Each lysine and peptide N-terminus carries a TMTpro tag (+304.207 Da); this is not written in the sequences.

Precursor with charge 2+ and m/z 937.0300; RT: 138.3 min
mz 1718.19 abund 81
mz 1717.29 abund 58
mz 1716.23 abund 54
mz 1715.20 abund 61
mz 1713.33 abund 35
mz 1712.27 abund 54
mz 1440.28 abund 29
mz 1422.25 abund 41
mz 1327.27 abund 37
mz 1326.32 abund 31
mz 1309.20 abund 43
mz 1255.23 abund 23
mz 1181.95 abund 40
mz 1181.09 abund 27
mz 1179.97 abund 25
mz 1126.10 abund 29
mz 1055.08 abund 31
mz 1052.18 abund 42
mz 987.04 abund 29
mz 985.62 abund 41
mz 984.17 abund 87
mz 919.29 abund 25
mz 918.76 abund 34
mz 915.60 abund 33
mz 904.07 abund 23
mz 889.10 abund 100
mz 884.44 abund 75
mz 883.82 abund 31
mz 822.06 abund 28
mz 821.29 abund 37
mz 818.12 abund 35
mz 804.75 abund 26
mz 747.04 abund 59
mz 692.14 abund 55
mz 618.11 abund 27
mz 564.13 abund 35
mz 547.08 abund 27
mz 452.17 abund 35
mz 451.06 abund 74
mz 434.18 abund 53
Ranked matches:
#1 ELAEAAYEQLK (secure, 99%)
Modified residues: only the fixed ones
Calculated monoisotopic mass: 1872.0490 Da
Backbone bonds with an ion: 10 of 10
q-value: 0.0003
Peak annotations:
* 451.06 = y1 +K
* 564.13 = y2 +L
* 692.14 = y3 +Q
* 821.29 = y4 +E
* 984.17 = y5 +Y
* 1255.23 = y8 +EAA
* 1326.32 = y9 +A
* 434.18 = b1 +E
* 547.08 = b2 +L
* 618.11 = b3 +A
* 747.04 = b4 +E
* 818.12 = b5 +A
* 889.10 = b6 +A
* 1052.18 = b7 +Y
* 1309.20 = b9 +EQ
* 1422.25 = b10 +L

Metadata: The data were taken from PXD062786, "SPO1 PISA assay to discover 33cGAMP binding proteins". Material from Bacillus phage SPO1 was analysed. The study asks which proteins in Bacillus phage SPO1-infected cell lysate bind the bacterial immune signal 3′3′-cGAMP, as part of discovering the anti-CBASS protein Acb4. Lysates were incubated with buffer, 3′3′-cGAMP or 3′3′-cGG, heated across a temperature gradient, and the soluble proteins were compared by TMT-multiplexed proteome integral solubility alteration (PISA) proteomics. The sample: material: phage-infected cell lysate; extract: soluble protein after heat treatment (PISA); multiplexed conditions: buffer control, 3′3′-cGAMP 200 µM, 3′3′-cGG 200 µM; heat gradient 48–58 °C. Peptides were produced with trypsin as the protease. MS2 spectra: CID, acquired on Orbitrap Eclipse. Fragments were measured at unit resolution, so match them within 0.5 m/z.